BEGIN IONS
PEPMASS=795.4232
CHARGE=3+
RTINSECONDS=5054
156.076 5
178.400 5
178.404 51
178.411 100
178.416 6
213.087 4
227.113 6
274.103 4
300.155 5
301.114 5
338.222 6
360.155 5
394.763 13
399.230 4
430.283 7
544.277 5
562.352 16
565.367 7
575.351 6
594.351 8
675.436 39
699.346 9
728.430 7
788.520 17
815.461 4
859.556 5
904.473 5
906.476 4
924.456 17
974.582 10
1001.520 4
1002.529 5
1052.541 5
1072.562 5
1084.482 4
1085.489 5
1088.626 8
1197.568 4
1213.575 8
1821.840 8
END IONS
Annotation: {"156.076": "y1", "227.113": "y2", "699.346": "y6", "924.456": "y9", "1084.482": "y10", "1197.568": "y11", "562.352": "b3", "675.436": "b4", "788.520": "b5", "859.556": "b6", "974.582": "b7", "1088.626": "b8", "300.155": "internal LAD", "301.114": "internal ADN", "360.155": "internal PDF", "544.277": "internal PDFLA", "1085.489": "y10 iso1"}
Rank 1: [TMTpro]-GTVLLADNVIC[Carbamidomethyl]PGAPDFLAH, probability 99%
Modified residues: a TMTpro tag on the N-terminus and carbamidomethylation on C11 | Theoretical neutral mass: 2383.2531 Da | Share of listed intensity explained: 38% | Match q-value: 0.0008 | Order not fixed by the main ion series: G1-V3, P12-A14, P15-L18

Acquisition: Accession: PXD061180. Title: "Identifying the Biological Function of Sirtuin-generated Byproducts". Sample from Homo sapiens. Experimental condition: strain: HCT116; material: cell lysate; extract: soluble fraction after 48-58 °C heat gradient; multiplexed treatments: water control, O-acetyl-ADP-ribose, ADP-ribose, nicotinamide, NAD, AMP (1 mM each). Proteolysis was carried out with trypsin. Instrument: Orbitrap Fusion Lumos (fragmentation by HCD).